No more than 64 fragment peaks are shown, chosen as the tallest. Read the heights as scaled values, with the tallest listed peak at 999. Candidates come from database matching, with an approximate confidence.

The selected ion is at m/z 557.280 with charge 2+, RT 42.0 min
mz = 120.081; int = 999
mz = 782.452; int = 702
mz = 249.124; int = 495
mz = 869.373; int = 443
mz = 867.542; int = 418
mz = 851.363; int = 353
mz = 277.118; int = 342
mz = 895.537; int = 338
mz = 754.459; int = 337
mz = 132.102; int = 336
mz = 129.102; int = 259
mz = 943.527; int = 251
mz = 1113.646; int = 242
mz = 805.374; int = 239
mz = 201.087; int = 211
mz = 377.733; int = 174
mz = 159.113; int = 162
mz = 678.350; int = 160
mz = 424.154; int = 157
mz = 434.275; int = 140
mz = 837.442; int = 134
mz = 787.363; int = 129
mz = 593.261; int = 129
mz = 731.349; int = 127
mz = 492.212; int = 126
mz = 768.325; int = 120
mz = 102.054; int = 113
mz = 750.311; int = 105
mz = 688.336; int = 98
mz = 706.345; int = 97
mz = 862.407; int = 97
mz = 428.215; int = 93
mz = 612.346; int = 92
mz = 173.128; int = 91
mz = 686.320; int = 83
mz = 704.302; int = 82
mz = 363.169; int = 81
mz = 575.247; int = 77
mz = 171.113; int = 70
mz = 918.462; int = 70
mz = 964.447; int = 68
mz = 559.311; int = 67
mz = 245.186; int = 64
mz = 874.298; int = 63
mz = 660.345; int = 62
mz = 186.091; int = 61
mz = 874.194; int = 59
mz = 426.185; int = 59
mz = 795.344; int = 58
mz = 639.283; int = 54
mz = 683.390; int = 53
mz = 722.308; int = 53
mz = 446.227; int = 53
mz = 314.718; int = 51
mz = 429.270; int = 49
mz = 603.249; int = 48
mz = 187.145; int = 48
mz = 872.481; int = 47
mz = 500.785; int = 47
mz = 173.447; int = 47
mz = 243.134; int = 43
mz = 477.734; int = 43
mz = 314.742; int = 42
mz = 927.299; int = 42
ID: FEM(ox)SKETII
Estimated confidence: near certain
Formula: C49H80N10O17S
Theoretical neutral mass: 1112.5424 Da
Explained intensity: 44%
Bond coverage: 6 of 8
From protein: Protein ECT2 (ECT2, Q9H8V3)
Measured neutral mass: 1112.545 Da
Stretches of unproven order: F1-E2, S4-K5
Explained peaks:
m/z 102.054: imm E
m/z 120.081: imm F
m/z 132.102: y1
m/z 245.186: y2
m/z 249.124: a2
m/z 277.118: b2
m/z 363.169: int M(ox)SK
m/z 424.154: b3
m/z 426.185: b7-H2O 2+
m/z 446.227: int SKET
m/z 492.212: int EM(ox)SK
m/z 639.283: b5
m/z 750.311: b6-H2O
m/z 768.325: b6
m/z 805.374: b7-CH4SO
m/z 837.442: y7
m/z 851.363: b7-H2O
m/z 869.373: b7
m/z 918.462: b8-CH4SO
m/z 964.447: b8-H2O

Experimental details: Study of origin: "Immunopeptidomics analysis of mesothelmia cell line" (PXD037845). The material is from Homo sapiens. No digest: the peptides were measured without adding a protease. The instrument in this experiment was Orbitrap Fusion.